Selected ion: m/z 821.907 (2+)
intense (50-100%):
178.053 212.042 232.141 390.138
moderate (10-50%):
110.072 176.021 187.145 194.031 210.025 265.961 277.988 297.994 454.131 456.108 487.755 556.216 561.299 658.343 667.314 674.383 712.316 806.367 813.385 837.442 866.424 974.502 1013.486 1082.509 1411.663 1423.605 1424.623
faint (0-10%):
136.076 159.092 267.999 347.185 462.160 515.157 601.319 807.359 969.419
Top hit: C[Carbamidomethyl]LAN[Ammonia-loss]GGIHYITLDGR
Confidence: uncertain
Other candidates: nothing close
Precursor neutral mass: 1641.799 Da
Fragment assignments:
| m/z | ion |
|---|---|
| 232.141 | y2 |
| 813.385 | precursor-NH3++ |
| 556.216 | b6 |
| 561.299 | y5 |
| 974.502 | y8 |
| 837.442 | y7 |
| 806.367 | b8 |
| 674.383 | y6 |
| 1411.663 | b13 |
| 1082.509 | b10 |
| 110.072 | immonium H |
| 487.755 | y8++ |
| 969.419 | b9 |
| 601.319 | y11++ |
| 136.076 | immonium Y |

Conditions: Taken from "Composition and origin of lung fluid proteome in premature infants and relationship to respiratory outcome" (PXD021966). Material from Homo sapiens was analysed. Sample details: material: tracheal aspirate; clinical group: intubated premature infant with lung injury. The proteins had been digested by trypsin. Note that the data were acquired on Q Exactive with HCD fragmentation.